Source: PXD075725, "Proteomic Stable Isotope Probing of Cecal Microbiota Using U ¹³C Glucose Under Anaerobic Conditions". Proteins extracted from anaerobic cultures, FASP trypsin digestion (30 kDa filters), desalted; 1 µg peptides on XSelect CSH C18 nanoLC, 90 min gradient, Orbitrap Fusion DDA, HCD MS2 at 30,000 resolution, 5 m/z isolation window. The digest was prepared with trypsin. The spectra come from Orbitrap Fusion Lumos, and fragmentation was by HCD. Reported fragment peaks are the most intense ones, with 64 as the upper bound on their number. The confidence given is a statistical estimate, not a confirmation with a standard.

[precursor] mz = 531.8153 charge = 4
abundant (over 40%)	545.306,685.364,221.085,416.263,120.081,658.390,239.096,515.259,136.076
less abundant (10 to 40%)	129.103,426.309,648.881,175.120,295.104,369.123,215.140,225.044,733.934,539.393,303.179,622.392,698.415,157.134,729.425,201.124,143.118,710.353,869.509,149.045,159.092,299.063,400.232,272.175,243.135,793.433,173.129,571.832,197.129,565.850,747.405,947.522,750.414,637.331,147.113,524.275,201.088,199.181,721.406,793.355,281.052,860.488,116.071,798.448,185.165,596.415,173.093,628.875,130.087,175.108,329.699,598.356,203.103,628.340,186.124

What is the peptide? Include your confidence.
- KALLLGSGELGKEVALELQR (0.99)

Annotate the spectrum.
{"y4": 545.306, "y3": 416.263, "y5": 658.390, "b4": 426.309, "b13^2+": 648.881, "y1": 175.120, "b15^2+": 733.934, "b5": 539.393, "y2": 303.179, "b14^2+": 698.415, "y6": 729.425, "b9": 869.509, "y15^2+": 793.433, "y10^2+": 571.832, "y13^2+": 721.406, "b6": 596.415, "y5^2+": 329.699}